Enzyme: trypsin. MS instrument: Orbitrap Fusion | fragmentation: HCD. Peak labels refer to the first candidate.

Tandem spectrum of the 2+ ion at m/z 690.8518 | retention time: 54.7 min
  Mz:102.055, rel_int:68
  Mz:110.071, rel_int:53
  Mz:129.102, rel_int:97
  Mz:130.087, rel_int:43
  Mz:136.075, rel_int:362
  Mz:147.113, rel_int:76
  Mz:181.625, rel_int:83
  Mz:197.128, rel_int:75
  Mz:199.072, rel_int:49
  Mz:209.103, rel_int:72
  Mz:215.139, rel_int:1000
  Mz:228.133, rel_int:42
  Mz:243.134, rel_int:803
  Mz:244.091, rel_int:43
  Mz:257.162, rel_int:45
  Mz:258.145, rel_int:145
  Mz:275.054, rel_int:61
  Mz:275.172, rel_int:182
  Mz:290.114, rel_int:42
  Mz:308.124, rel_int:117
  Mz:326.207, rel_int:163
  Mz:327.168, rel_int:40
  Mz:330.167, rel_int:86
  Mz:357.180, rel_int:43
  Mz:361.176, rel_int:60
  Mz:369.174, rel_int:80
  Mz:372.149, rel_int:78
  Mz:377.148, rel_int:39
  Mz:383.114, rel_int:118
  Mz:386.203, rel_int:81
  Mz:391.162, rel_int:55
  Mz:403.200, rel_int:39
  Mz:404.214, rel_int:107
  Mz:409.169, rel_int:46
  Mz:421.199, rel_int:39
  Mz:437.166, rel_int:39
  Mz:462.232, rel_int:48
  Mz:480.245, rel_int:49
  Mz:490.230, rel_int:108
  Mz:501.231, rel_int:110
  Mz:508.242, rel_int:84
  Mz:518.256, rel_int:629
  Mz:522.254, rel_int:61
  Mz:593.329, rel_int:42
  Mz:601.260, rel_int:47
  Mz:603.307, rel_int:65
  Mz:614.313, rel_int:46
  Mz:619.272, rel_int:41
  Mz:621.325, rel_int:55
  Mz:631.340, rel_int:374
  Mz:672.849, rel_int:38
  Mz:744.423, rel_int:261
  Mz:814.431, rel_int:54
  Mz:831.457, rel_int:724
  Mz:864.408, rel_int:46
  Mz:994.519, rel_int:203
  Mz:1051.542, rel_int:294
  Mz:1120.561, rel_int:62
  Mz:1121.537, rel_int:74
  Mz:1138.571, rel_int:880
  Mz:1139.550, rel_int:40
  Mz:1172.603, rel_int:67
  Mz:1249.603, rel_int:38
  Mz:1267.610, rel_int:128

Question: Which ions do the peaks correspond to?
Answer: y(1) at 147.113; y(2) at 275.172; y(3) at 404.214; y(4) at 518.256; y(5) at 631.340; y(6) at 744.423; y(7) at 831.457; y(8) at 994.519; y(9) at 1051.542; y(10) at 1138.571; y(11) at 1267.610; b(2) at 243.134; b(3) at 330.167; y(1)-H2O at 129.102; y(1)-NH3 at 130.087; y(2)-H2O at 257.162; y(2)-NH3 at 258.145; y(3)-H2O at 386.203; y(4)-NH3 at 501.231; y(5)-NH3 at 614.313; y(7)-NH3 at 814.431; y(10)-H2O at 1120.561; y(10)-NH3 at 1121.537; y(11)-H2O at 1249.603; b(4)-H2O at 369.174; b(6)-H2O at 619.272; a(2) at 215.139; int IN at 228.133; int NE at 244.091; int SGY-H2O at 290.114; int SGY at 308.124; int NEQ at 372.149; int ESGY at 437.166; imm(E) at 102.055; imm(Y) at 136.075

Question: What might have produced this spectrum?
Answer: LESGYSLINEQK (high, 99%)

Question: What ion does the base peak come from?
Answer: The peak at m/z 215.139 comes from a(2), that is, the first 2 residues (LE), charge 1+, minus CO.

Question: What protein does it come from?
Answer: Ribulose bisphosphate carboxylase/oxygenase activase, chloroplastic (At1g73110, A0A5S9WTY3), residues 404 to 415; number of other genes with the same peptide: 2.

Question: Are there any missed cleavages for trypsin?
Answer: Missed sites: 0.

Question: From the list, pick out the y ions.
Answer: y1, y2, y3, y4, y5, y6, y7, y8, y9, y10 and y11.